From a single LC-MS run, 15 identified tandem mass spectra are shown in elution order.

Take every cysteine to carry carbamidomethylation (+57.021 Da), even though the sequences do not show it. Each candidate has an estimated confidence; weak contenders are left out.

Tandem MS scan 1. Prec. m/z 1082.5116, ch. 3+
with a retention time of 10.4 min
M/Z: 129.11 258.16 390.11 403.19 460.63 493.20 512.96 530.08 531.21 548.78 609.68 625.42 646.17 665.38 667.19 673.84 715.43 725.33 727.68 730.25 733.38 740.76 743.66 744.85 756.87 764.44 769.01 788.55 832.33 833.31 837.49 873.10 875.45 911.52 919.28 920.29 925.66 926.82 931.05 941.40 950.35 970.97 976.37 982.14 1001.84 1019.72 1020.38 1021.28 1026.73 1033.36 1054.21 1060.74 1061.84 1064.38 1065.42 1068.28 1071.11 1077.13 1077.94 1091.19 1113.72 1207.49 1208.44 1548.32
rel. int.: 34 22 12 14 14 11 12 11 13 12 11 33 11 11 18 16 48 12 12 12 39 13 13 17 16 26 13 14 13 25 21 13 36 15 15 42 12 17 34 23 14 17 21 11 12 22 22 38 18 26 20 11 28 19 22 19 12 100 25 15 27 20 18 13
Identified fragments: 129.11 y(1)-H2O+ | 258.16 y(2)-NH3+ | 403.19 y(3)+ | 531.21 y(4)+ | 673.84 b(13)++ | 715.43 y(6)-H2O+ or b(14)-H2O++ | 733.38 y(6)+ | 832.33 y(7)+ or b(16)++ | 875.45 b(17)++ | 919.28 b(18)++ or y(8)+ | 950.35 y(18)++ | 976.37 b(19)++ | 1019.72 b(20)++ | 1020.38 y(9)+ | 1054.21 b(21)-H2O++ | 1113.72 b(22)++ | 1207.49 b(24)++
Assignment: KVSNTASTTSHMTTTNSSNSSTTSVTTQQQK (prob. 0.90)
Precursor mass error: +0.5 ppm | Explained intensity: 30% | Cleavages seen: 9 of 30

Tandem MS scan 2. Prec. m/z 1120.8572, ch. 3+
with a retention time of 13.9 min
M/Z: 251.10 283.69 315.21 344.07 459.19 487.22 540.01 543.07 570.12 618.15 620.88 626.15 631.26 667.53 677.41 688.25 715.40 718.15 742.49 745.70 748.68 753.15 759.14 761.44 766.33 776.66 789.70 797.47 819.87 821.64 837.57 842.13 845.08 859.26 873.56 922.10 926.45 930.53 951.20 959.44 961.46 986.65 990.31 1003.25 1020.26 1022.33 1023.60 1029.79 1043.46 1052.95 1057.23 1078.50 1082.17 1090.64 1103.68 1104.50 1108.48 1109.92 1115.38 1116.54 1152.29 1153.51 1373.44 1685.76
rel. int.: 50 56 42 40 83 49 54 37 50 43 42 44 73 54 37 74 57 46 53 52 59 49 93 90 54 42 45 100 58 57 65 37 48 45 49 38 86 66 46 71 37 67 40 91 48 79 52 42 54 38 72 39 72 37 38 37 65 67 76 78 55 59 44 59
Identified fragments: 459.19 y(5)+ | 631.26 y(7)+ | 667.53 y(22)+++ | 688.25 y(8)+ | 959.44 y(11)+ | 1023.60 b(23)++ | 1116.54 b(25)++ | 1152.29 b(26)++ | 1685.76 y(19)+
Assignment: KSASSTGANAGAGEDGKADAQNGGEAVTVAGGDVGGAR (prob. 0.90)
Precursor mass error: -2.3 ppm | Explained intensity: 17% | Cleavages seen: 9 of 37

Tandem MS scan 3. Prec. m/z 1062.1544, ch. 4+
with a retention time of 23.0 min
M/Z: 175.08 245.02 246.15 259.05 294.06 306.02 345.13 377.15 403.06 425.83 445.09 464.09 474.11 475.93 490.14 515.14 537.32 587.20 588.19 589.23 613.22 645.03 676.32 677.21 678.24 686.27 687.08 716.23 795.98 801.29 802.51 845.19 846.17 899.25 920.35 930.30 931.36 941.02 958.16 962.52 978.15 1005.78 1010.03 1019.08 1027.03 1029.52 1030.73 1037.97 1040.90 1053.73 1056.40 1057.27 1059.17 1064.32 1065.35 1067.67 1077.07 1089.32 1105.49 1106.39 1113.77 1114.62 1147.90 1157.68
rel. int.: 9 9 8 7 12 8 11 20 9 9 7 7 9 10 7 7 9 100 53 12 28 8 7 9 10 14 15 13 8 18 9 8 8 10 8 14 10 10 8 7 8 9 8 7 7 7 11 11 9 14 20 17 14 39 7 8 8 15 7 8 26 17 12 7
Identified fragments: 175.08 y(1)+ | 294.06 y(5)++ | 306.02 y(2)+ | 377.15 y(3)+ | 464.09 b(4)-H2O+ | 490.14 y(4)+ | 587.20 y(5)+ | 686.27 y(6)+ | 716.23 b(6)+ | 801.29 y(7)+ | 845.19 b(7)+ | 930.30 y(8)+ | 931.36 y(8)+ isotope | 1089.32 b(9)+
Assignment: HEQSYAEEDSTMNYNDHDDDADEMNDDEEDVPLAMR (prob. 0.90)
Precursor mass error: -0.7 ppm | Explained intensity: 31% | Cleavages seen: 11 of 35

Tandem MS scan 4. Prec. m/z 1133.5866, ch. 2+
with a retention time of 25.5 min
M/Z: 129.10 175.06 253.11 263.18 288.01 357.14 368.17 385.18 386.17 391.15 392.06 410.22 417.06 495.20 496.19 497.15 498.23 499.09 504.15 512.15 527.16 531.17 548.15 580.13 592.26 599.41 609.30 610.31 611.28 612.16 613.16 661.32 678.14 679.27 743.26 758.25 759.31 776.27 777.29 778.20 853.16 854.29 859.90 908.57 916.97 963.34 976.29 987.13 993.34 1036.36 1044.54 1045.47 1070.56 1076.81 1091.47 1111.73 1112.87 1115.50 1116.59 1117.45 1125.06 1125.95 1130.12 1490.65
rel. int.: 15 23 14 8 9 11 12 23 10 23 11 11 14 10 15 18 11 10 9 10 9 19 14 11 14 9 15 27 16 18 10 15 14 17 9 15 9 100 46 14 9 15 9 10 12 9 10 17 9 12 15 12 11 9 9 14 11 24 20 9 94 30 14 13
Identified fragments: 175.06 y(1)+ | 253.11 b(2)-NH3+ | 357.14 a(3)+ | 368.17 b(3)-NH3+ | 385.18 b(3)+ | 531.17 b(4)-NH3+ | 548.15 b(4)+ | 661.32 b(5)+ | 743.26 y(6)+ | 758.25 b(6)-H2O+ | 776.27 b(6)+ | 777.29 b(6)+ isotope | 859.90 y(15)++ | 1044.54 y(9)+ | 1045.47 y(9)+ isotope | 1490.65 y(13)+
Assignment: LRDYIDNANFSTIQALQQR (prob. 0.90)
Precursor mass error: +3.7 ppm | Explained intensity: 33% | Cleavages seen: 7 of 18

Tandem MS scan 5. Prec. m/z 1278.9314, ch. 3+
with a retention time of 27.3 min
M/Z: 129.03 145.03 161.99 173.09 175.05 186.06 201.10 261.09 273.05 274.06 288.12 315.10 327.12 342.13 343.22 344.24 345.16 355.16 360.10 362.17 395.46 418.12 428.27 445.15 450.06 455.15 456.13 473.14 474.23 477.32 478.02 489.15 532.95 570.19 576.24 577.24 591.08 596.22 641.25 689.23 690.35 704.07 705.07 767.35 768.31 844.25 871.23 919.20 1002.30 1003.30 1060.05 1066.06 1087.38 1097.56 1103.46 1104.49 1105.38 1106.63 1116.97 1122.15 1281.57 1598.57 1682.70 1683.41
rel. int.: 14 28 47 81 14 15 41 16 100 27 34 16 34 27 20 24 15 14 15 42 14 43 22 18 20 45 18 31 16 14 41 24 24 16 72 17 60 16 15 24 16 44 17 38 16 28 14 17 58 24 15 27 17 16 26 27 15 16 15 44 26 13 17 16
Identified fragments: 129.03 y(1)-H2O+ | 173.09 a(2)+ | 201.10 b(2)+ | 288.12 b(3)+ | 327.12 b(4)-H2O+ | 445.15 a(5)+ | 455.15 b(5)-H2O+ | 473.14 b(5)+ | 570.19 b(6)+ | 641.25 b(7)+ | 1002.30 y(8)+ | 1003.30 y(8)+ isotope | 1087.38 b(11)+ | 1103.46 y(9)+
Assignment: SISGQPAPYSVCTYLKDDEVYNMITPEQDEKEK (prob. 0.90)
Precursor mass error: +1.9 ppm | Explained intensity: 26% | Cleavages seen: 8 of 32

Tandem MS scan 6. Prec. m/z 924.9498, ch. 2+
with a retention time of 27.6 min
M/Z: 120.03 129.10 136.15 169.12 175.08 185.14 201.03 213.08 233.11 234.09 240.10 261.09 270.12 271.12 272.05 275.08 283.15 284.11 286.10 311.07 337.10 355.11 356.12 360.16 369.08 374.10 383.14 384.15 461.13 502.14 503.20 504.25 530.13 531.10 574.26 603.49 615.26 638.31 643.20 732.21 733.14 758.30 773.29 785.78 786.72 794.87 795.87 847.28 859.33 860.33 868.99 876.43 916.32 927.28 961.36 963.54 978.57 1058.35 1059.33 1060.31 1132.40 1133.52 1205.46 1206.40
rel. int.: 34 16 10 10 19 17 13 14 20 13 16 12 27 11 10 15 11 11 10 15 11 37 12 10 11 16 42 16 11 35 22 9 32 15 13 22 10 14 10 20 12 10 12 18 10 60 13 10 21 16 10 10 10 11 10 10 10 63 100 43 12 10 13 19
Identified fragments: 175.08 y(1)+ | 240.10 b(2)-H2O+ | 311.07 b(3)-H2O+ | 574.26 y(4)+ | 758.30 y(6)+ | 859.33 y(7)+ or b(8)-H2O+ | 1132.40 y(9)+ | 1133.52 y(9)+ isotope
Assignment: EQAEATSCLTALNVWR (prob. 0.90)
Precursor mass error: +0.8 ppm | Explained intensity: 10% | Cleavages seen: 4 of 15

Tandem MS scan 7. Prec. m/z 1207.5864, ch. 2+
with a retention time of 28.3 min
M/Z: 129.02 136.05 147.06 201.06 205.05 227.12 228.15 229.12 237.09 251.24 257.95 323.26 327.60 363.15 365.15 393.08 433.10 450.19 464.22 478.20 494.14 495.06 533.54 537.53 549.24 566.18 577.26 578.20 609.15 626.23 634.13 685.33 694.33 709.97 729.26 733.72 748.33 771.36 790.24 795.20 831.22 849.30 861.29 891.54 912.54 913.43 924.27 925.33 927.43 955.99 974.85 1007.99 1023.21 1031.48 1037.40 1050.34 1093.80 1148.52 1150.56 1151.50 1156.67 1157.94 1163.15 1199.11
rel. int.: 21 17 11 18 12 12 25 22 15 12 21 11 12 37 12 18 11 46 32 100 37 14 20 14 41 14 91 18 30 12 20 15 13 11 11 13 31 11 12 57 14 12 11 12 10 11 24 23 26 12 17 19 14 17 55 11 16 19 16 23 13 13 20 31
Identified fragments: 129.02 y(1)-H2O+ | 147.06 y(1)+ | 228.15 b(2)+ | 363.15 y(3)+ | 450.19 a(4)+ | 478.20 b(4)+ | 494.14 y(4)+ | 495.06 y(4)+ isotope | 549.24 a(5)+ | 577.26 b(5)+ | 578.20 b(5)+ isotope | 609.15 y(5)+ | 748.33 b(7)+ | 795.20 y(6)+ | 849.30 b(8)+ | 924.27 y(7)+ | 1031.48 b(10)-H2O+ | 1037.40 y(18)++ | 1148.52 b(11)+ | 1151.50 y(9)+
Assignment: LNIHVGNTSLVDQVEWDMSEK (prob. 0.99)
Precursor mass error: -0.1 ppm | Explained intensity: 51% | Cleavages seen: 14 of 20

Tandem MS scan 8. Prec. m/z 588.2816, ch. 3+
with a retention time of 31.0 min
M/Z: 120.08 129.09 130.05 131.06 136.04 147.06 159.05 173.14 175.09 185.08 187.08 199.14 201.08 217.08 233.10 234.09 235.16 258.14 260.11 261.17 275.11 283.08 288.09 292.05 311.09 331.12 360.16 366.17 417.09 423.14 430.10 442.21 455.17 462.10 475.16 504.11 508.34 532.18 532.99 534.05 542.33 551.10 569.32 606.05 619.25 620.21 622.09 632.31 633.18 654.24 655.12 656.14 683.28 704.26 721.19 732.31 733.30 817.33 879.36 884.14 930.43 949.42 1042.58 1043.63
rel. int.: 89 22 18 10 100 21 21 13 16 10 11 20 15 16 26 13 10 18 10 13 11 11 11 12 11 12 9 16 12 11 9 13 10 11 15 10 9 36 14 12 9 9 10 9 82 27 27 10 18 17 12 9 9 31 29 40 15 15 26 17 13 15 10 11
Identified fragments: 120.08 imm F | 136.04 imm Y | 147.06 y(1)+ | 275.11 y(2)+ | 292.05 b(2)+ | 423.14 b(3)+ | 475.16 y(4)+ | 532.18 y(5)+ | 532.99 y(5)+ isotope | 551.10 b(4)+ | 619.25 y(6)+ | 620.21 y(6)+ isotope | 622.09 b(5)+ | 721.19 b(6)+ | 732.31 y(7)+ | 733.30 y(7)+ isotope | 879.36 y(8)+ | 1042.58 y(9)+
Assignment: CMMQAVYFISGSLQK (prob. 0.99)
Precursor mass error: -1.3 ppm | Explained intensity: 48% | Cleavages seen: 12 of 14

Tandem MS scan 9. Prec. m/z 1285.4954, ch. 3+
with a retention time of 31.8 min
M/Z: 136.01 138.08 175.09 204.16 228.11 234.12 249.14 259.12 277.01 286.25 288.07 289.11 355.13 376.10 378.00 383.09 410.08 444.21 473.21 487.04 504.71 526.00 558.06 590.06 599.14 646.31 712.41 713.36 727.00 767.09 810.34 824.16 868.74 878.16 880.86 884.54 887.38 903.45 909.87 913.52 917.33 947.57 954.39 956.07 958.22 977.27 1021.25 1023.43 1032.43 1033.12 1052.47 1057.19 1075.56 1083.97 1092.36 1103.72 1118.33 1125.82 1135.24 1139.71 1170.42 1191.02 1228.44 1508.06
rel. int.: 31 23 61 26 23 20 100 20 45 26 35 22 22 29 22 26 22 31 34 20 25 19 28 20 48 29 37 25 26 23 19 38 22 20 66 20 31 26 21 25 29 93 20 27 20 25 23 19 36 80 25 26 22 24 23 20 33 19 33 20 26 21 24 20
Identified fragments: 136.01 imm Y | 175.09 y(1)+ | 249.14 a(2)+ | 259.12 b(2)-H2O+ | 277.01 b(2)+ | 288.07 y(2)+ | 599.14 y(5)+ | 712.41 y(6)+ | 810.34 y(7)-NH3+ | 824.16 y(14)++ | 880.86 y(15)++ | 954.39 y(16)++ | 1092.36 b(9)-H2O+ | 1125.82 y(19)++ | 1228.44 y(10)-NH3+
Assignment: IYDDDDEDEYDSELDDFIDDGDCEEDISSHIR (prob. 0.90)
Precursor mass error: -1.6 ppm | Explained intensity: 31% | Cleavages seen: 9 of 31

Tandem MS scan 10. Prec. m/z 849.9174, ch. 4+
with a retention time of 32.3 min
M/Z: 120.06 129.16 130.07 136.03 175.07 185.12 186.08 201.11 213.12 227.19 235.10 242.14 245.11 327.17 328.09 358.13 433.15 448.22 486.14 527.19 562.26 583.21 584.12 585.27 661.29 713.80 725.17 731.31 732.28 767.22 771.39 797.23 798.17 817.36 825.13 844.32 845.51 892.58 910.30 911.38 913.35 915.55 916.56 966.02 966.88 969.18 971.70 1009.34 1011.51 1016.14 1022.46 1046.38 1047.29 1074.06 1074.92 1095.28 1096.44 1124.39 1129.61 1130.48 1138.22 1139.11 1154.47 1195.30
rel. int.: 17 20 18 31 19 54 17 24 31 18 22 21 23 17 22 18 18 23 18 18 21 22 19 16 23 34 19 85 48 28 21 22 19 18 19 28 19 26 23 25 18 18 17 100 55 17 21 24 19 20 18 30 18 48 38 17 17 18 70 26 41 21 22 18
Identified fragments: 120.06 imm F | 136.03 imm Y | 175.07 y(1)+ | 185.12 a(2)+ | 213.12 b(2)+ | 328.09 b(3)+ | 562.26 b(5)+ | 661.29 y(5)+ | 725.17 b(6)+ | 732.28 y(6)+ | 771.39 y(13)++ | 910.30 b(8)+ | 966.02 y(16)++ | 1009.34 b(9)+ | 1074.06 y(18)++ | 1095.28 b(19)++ or y(9)+ | 1138.22 y(19)++
Assignment: VIDYAYANVIQSEPEYHPVLFSEASWNVR (prob. 0.99)
Precursor mass error: -1.7 ppm | Explained intensity: 33% | Cleavages seen: 13 of 28

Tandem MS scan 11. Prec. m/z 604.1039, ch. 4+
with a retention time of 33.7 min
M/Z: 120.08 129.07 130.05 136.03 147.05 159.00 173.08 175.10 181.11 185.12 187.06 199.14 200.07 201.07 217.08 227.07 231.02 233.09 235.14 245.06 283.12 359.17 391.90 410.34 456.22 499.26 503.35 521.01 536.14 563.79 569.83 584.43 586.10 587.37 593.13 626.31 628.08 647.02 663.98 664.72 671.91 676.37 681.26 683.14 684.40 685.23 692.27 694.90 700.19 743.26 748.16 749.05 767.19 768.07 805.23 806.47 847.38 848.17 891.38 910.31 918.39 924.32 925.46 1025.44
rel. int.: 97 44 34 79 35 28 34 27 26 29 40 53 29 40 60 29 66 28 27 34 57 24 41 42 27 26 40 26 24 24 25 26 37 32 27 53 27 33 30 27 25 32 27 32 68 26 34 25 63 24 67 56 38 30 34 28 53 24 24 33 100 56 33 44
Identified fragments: 120.08 imm F | 129.07 y(1)-H2O+ | 136.03 imm Y | 147.05 y(1)+ | 173.08 a(2)+ | 201.07 b(2)+ | 456.22 b(4)+ | 499.26 y(13)+++ or b(9)-H2O++ | 569.83 y(10)++ | 584.43 y(5)+ | 626.31 y(11)++ | 684.40 b(6)+ | 685.23 b(6)+ isotope | 694.90 b(12)++ | 700.19 y(12)++ | 743.26 b(13)-H2O++ | 847.38 b(7)+ | 918.39 b(8)+ | 1025.44 y(9)+
Assignment: LSVRLDYAPFLLDNIVRPLAK (prob. 0.99)
Precursor mass error: -1.2 ppm | Explained intensity: 36% | Cleavages seen: 11 of 20

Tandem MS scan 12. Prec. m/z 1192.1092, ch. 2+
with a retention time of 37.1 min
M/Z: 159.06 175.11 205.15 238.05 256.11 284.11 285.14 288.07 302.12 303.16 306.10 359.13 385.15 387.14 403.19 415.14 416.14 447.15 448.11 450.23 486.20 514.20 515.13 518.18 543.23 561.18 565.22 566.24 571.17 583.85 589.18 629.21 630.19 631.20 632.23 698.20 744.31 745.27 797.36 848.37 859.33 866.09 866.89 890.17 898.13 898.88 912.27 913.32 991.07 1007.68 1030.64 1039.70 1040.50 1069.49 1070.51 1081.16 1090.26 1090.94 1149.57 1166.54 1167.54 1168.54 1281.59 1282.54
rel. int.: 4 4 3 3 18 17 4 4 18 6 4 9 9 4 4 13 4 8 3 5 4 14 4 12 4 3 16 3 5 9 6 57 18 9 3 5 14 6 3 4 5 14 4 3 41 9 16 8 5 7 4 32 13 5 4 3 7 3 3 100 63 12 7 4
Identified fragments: 159.06 imm W | 175.11 y(1)+ | 205.15 b(2)+ | 288.07 b(3)-H2O+ | 306.10 b(3)+ | 385.15 b(4)-H2O+ | 403.19 b(4)+ | 518.18 y(4)+ | 561.18 a(5)+ | 571.17 b(5)-H2O+ | 583.85 y(10)++ | 589.18 b(5)+ | 744.31 y(6)+ | 745.27 y(6)+ isotope | 859.33 y(7)+ | 890.17 b(8)+ | 898.13 y(16)++ | 991.07 y(17)++ | 1039.70 y(18)++ | 1069.49 y(9)+ | 1070.51 y(9)+ isotope | 1149.57 y(10)-NH3+ | 1166.54 y(10)+ | 1167.54 y(10)+ isotope | 1281.59 y(11)+ | 1282.54 y(11)+ isotope
Assignment: GFTPWPGM(+15.99)IVDPPLDLLSQQR (prob. 0.99)
Precursor mass error: -0.1 ppm | Explained intensity: 50% | Cleavages seen: 12 of 20

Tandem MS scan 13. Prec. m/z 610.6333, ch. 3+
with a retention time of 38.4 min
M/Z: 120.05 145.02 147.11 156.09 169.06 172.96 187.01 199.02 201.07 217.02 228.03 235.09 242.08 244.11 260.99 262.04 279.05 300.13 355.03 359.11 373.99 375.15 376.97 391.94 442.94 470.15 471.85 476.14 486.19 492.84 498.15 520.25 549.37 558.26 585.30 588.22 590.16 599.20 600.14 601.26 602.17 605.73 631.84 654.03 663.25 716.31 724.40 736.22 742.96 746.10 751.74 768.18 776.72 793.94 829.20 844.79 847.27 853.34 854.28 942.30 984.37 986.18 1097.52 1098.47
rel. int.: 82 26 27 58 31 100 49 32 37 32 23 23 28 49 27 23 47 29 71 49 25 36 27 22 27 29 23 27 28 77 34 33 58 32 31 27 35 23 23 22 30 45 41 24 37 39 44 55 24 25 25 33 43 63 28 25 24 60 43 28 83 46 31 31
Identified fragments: 120.05 imm F | 145.02 a(2)+ | 156.09 y(1)+ | 172.96 b(2)+ | 244.11 b(3)+ | 359.11 b(4)+ | 492.84 y(8)++ | 498.15 y(4)+ | 549.37 y(9)++ | 602.17 b(6)-H2O+ | 605.73 y(10)++ | 654.03 y(11)-H2O++ | 663.25 y(11)++ | 716.31 b(7)-NH3+ | 724.40 y(6)+ | 793.94 y(13)++ | 853.34 y(7)+ | 984.37 y(8)+ | 1097.52 y(9)+
Assignment: DGADFNLLMELLRGEH (prob. 0.99)
Precursor mass error: +0.2 ppm | Explained intensity: 41% | Cleavages seen: 11 of 15

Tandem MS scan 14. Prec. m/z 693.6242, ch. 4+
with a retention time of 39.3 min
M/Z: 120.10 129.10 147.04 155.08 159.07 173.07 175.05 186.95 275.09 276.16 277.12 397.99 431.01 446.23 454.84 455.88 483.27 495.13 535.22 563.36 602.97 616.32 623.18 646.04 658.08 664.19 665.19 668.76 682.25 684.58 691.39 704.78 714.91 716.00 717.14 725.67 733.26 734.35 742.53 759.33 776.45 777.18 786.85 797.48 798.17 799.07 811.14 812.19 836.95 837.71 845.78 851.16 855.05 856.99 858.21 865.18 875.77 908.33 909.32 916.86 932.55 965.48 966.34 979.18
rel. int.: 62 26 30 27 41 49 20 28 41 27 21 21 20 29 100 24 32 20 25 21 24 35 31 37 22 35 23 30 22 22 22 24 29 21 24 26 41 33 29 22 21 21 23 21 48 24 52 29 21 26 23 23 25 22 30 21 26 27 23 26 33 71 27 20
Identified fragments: 120.10 imm F | 147.04 y(1)+ | 159.07 a(2)+ | 186.95 b(2)+ | 275.09 y(3)+ | 454.84 y(8)++ | 483.27 y(9)++ | 535.22 y(5)+ | 623.18 b(6)+ | 664.19 y(6)+ | 798.17 b(14)++ | 908.33 y(8)+ | 932.55 b(17)++ | 965.48 y(9)+ | 966.34 y(9)+ isotope
Assignment: DAGLEHLDKVFQLQLVGPFEFLAGK (prob. 0.99)
Precursor mass error: -0.6 ppm | Explained intensity: 33% | Cleavages seen: 9 of 24

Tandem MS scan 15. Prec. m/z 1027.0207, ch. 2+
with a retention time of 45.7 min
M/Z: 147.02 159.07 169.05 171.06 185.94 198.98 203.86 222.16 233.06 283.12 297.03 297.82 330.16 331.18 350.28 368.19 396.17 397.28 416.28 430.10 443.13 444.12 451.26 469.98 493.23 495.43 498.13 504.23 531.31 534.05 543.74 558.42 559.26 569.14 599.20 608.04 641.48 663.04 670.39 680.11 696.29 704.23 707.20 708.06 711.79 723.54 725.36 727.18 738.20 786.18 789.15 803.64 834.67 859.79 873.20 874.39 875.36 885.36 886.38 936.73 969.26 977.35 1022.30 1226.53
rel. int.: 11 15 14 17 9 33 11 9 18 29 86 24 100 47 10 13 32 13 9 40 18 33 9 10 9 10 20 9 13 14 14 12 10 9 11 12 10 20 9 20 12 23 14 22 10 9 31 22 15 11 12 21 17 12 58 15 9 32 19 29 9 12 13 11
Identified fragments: 169.05 b(2)+ | 233.06 y(2)+ | 297.03 b(3)+ | 330.16 y(3)+ | 443.13 y(4)+ | 444.12 b(4)+ | 725.36 y(7)+ | 873.20 b(8)+ | 874.39 b(8)+ isotope
Assignment: (-17.03)-QGQFPANFLDQVPANLPTL (prob. 0.90)
Precursor mass error: -2.3 ppm | Explained intensity: 30% | Cleavages seen: 8 of 18

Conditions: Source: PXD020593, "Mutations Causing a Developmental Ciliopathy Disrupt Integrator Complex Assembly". Species listed for the study: Drosophila melanogaster and Homo sapiens. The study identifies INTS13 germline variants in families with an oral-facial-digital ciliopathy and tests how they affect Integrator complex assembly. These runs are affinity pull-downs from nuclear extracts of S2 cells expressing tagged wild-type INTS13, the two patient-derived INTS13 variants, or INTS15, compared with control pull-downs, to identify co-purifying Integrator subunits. Recorded for this sample: strain: S2. The protein sample was treated with trypsin for digestion. The measurements were made on Orbitrap Fusion. MS2 resolution: low (0.5 m/z tolerance).